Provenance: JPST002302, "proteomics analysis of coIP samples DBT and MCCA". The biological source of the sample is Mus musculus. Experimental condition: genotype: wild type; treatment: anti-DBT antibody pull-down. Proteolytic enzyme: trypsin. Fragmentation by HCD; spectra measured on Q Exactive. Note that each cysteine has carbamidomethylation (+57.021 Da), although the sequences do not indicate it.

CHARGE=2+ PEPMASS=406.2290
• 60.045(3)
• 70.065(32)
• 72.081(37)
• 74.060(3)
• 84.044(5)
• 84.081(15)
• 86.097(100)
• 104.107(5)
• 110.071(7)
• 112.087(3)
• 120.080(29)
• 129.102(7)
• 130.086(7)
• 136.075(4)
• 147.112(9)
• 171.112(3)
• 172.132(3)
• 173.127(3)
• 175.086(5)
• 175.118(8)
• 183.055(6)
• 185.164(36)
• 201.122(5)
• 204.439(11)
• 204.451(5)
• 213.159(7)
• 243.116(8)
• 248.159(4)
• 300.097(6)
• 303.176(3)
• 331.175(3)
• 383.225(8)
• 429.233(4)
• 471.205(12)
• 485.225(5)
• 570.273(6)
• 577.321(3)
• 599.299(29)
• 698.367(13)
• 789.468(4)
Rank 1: no peptide assigned
Observed mass: 810.443 Da